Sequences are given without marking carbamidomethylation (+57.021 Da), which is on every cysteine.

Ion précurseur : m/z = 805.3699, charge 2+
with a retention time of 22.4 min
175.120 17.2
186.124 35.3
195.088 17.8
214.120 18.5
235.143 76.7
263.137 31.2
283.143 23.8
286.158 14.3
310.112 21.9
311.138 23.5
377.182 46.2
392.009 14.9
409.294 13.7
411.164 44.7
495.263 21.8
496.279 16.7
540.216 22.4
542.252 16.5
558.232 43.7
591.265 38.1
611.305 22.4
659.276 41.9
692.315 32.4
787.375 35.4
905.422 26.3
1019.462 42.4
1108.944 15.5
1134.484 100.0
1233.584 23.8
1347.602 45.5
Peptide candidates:
1. YVNVDNVNTGNNMR [secure, 99%]
Calculated monoisotopic mass: 1608.7315 Da
Precursor mass error: -3.9 ppm
Share of listed intensity explained: 60%
Backbone bonds with an ion: 8 of 13
Measured neutral mass: 1608.725 Da
Order taken from the database: Y1-V2, V7-N8, G10-M13
Annotation:
175.120: y1
186.124: internal-VN-CO
214.120: internal-VN
235.143: a2
263.137: b2
377.182: b3
591.265: b5
692.315: y6
787.375: b7-NH3
905.422: y8
1019.462: b9
1134.484: y10
1233.584: y11
1347.602: y12

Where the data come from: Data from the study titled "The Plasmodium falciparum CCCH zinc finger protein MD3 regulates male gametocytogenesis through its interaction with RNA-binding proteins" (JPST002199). Sample conditions: organism: Plasmodium falciparum. The protease here was trypsin. Fragmented by HCD.